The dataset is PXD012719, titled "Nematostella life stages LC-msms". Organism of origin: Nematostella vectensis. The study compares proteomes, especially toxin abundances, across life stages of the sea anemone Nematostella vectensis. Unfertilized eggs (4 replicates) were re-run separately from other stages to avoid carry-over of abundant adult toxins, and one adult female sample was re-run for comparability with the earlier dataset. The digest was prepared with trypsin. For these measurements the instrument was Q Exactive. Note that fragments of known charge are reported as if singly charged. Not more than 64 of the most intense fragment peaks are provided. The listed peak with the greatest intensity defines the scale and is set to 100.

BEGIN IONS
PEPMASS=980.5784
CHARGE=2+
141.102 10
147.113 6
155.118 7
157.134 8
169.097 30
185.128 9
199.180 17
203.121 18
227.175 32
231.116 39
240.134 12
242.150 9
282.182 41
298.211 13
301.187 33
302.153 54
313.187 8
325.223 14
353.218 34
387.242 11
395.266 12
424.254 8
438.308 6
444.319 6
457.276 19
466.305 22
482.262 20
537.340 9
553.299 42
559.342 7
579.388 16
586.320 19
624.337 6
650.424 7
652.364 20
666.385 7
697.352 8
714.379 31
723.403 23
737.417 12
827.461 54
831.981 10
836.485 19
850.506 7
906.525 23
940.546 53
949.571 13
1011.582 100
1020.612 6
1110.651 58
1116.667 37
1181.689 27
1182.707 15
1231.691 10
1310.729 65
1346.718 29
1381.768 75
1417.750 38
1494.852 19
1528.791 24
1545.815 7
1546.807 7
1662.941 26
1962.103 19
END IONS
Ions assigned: 147.113 -> y1; 301.187 -> y3; 457.276 -> y5; 586.320 -> y6; 714.379 -> y7; 827.461 -> y8; 940.546 -> y9; 1011.582 -> y10; 1110.651 -> y11; 1181.689 -> y12; 1310.729 -> y13; 1381.768 -> y14; 1494.852 -> y15; 1662.941 -> y17; 831.981 -> y17²⁺; 227.175 -> b2; 298.211 -> b3; 395.266 -> b4; 466.305 -> b5; 579.388 -> b6; 650.424 -> b7; 850.506 -> b9; 949.571 -> b10; 1020.612 -> b11; 697.352 -> y7-NH3; 199.180 -> a2; 438.308 -> a5; 141.102 -> int AP-CO; 157.134 -> int LA-CO; 169.097 -> int AP; 185.128 -> int LA; 240.134 -> int APA; 242.150 -> int LQ; 282.182 -> int LAP; 353.218 -> int LAPA; 482.262 -> int PALAE; 553.299 -> int PALAEA
Top hit: ILAPALAEAVALLQEGVGPK (high)
Modified residues: none
Molecular formula: C90H154N22O26
Calculated monoisotopic mass: 1959.1405 Da
Error: +0.9 ppm
Share of listed intensity explained: 67%
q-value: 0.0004
Neutral mass: 1959.142 Da
Order taken from the database: G16-V17, G18-P19